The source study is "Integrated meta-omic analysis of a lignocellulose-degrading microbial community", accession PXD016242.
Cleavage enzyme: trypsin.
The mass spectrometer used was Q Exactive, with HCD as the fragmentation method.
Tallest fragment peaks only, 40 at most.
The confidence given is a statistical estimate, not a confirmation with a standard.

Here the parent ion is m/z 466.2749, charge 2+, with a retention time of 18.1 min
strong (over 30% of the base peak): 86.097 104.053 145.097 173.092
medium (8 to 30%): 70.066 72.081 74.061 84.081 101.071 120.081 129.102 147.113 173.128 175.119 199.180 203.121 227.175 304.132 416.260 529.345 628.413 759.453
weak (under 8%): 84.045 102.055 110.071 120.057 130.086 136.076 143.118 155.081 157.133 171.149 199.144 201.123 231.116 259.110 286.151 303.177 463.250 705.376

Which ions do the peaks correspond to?
175.119 is y1+; 303.177 is y2+; 416.260 is y3+; 529.345 is y4+; 628.413 is y5+; 759.453 is y6+; 173.092 is b2+; 304.132 is b3+; 286.151 is y2-NH3+; 155.081 is b2-H2O+; 74.061 is a1+; 145.097 is a2+; 199.180 is internal-LI-CO; 203.121 is internal-MV-CO; 227.175 is internal-LI; 231.116 is internal-MV; 72.081 is immonium V; 84.045 is immonium Q-NH3; 86.097 is immonium L/I; 101.071 is immonium Q; 104.053 is immonium M

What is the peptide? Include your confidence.
TAMVLIQR (prob. 99%)

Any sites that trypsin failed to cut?
Missed cleavages: none.

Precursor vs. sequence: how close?
Against the calculated m/z of 466.2733, the error is +3.4 ppm.

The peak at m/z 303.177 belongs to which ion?
Peak at m/z 303.177, assigned y2+: the last 2 residues (QR), charge 1+.

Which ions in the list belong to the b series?
b2 and b3.